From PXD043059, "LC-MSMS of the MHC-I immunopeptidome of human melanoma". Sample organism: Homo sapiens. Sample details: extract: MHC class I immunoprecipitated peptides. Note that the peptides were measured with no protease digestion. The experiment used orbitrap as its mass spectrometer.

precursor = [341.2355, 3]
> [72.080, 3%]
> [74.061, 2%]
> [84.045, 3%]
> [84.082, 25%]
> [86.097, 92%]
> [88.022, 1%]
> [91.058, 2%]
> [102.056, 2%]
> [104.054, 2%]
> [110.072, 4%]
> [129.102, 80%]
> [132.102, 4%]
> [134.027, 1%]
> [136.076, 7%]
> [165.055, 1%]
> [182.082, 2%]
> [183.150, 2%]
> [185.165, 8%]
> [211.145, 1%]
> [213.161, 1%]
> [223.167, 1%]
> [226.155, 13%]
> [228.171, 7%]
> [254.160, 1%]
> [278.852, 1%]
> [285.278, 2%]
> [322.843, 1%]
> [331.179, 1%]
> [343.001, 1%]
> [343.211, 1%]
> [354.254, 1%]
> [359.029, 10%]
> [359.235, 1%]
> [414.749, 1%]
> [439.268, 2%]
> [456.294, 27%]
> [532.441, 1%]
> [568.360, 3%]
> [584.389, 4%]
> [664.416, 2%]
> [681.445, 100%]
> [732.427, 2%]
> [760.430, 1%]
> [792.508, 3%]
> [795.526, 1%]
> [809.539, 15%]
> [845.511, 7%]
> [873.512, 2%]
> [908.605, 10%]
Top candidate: IVKPKPRAL
Probability: 99%
Modifications: none; Error: +3.8 ppm; Explained intensity: 69%; Organism: Homo sapiens; Precursor neutral mass: 1020.685 Da
Fragment ions: y1 (132.102) | y4 (456.294) | y5 (584.389) | y6 (681.445) | y7 (809.539) | y8 (908.605) | b2 (213.161) | y4-NH3 (439.268) | y6-NH3 (664.416) | y7-NH3 (792.508) | b4-NH3++ (211.145) | a2 (185.165) | internal KP (226.155) | internal VK (228.171) | internal PR (254.160) | internal KPK (354.254) | immonium V (72.080) | immonium K-NH3 (84.082) | immonium L/I (86.097)